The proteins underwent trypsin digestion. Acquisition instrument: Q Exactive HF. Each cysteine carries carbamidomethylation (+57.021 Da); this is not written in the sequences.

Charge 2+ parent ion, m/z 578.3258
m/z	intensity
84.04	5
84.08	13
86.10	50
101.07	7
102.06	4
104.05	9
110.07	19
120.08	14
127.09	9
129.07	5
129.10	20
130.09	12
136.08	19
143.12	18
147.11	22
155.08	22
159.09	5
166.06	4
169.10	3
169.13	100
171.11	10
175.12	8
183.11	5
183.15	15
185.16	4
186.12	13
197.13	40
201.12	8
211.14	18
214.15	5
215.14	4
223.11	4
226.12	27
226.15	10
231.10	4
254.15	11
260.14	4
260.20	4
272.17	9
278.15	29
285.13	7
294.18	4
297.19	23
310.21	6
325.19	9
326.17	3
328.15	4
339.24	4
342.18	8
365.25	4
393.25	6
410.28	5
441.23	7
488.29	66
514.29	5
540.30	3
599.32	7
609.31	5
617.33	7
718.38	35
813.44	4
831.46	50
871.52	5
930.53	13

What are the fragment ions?
* 147.11 = y1
* 278.15 = y2
* 488.29 = y4
* 617.33 = y5
* 718.38 = y6
* 831.46 = y7
* 930.53 = y8
* 514.29 = y9^2+
* 129.07 = b2
* 226.12 = b3
* 325.19 = b4
* 129.10 = y1-H2O
* 130.09 = y1-NH3
* 260.14 = y2-H2O
* 599.32 = y5-H2O
* 101.07 = a2
* 297.19 = a4
* 127.09 = int GP-CO
* 155.08 = int GP
* 169.13 = int PV-CO
* 183.15 = int PI-CO
* 197.13 = int PV
* 211.14 = int PI
* 215.14 = int LT
* 231.10 = int TE
* 254.15 = int GPV
* 310.21 = int PVL
* 328.15 = int TEP
* 342.18 = int PIM
* 441.23 = int LTEP
* 540.30 = int PVLTE
* 84.04 = Imm-E-H2O
* 84.08 = Imm-K-NH3
* 86.10 = Imm-L/I
* 102.06 = Imm-E
* 104.05 = Imm-M

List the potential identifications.
AGPVLTEPIMK
Conf.: 0.99

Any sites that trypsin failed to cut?
The peptide contains none.

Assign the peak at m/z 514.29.
The signal at m/z 514.29 is annotated y9^2+: the last 9 residues (PVLTEPIMK), charge 2+.

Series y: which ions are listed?
y1, y2, y4, y5, y6, y7, y8 and y9.